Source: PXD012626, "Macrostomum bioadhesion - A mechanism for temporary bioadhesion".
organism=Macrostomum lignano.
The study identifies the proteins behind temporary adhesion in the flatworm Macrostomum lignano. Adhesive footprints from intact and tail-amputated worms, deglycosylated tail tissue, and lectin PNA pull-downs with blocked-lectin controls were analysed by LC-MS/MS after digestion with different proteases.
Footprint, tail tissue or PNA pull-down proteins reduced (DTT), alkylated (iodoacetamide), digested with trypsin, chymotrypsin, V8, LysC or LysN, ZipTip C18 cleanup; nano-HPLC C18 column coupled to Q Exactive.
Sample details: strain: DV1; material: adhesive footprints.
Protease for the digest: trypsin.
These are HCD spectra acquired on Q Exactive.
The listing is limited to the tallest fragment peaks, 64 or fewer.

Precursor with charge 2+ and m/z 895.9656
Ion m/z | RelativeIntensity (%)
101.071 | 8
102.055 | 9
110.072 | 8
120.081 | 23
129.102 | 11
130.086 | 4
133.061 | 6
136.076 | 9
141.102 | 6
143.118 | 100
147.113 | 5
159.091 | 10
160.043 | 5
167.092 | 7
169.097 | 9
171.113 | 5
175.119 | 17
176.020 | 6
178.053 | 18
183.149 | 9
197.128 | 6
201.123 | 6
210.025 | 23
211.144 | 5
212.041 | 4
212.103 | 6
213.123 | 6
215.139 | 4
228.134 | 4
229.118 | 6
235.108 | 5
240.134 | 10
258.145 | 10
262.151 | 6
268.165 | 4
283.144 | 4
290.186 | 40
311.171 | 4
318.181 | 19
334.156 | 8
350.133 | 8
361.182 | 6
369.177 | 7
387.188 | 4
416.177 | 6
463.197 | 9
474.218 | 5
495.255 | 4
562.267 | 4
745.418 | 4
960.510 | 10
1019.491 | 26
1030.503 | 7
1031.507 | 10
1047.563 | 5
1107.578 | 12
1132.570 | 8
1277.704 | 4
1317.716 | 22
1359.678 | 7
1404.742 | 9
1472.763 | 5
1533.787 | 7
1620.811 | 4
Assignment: [+57.0215]-LSESPIFSQTGLLGER
Confidence: strong
Formula: C78H127N21O27
Calculated monoisotopic mass: 1789.9210 Da
Bonds covered: 9 of 15
Peak labels: immonium Q at 101.071; immonium E at 102.055; immonium F at 120.081; a1 at 143.118; b1 at 171.113; y1 at 175.119; b2-H2O at 240.134; b2 at 258.145; y3 at 361.182; b3-H2O at 369.177; b3 at 387.188; b4 at 474.218; y7 at 745.418; y9 at 960.510; y10 at 1107.578; y12 at 1317.716; y13 at 1404.742; y14 at 1533.787; y15 at 1620.811